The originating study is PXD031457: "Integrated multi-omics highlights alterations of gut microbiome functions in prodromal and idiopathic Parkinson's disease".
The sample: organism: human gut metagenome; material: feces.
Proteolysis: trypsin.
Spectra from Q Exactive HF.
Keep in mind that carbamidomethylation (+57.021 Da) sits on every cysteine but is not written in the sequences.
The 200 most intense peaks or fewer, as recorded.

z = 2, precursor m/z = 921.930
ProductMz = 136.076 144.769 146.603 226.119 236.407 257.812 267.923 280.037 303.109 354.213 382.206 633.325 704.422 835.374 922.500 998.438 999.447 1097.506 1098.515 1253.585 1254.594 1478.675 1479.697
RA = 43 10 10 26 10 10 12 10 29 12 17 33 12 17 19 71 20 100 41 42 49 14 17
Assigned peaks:
- 1097.506: y9
- 998.438: y8
- 1254.594: y11 iso1
- 136.076: imm Y
- 1253.585: y11
- 1098.515: y9 iso1
- 633.325: y5
- 226.119: int. PQ
- 999.447: y8 iso1
- 382.206: int. PQGV
- 835.374: y7
Candidate peptides:
  YSNPQGVVYSDETVER: 0.90
Mods: none
Formula: C79H119N21O30
Calculated monoisotopic mass: 1841.8432 Da
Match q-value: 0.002
Measured neutral mass: 1841.845 Da
Stretches of unproven order: Y1-Q5, G6-V7, S10-D11, E12-R16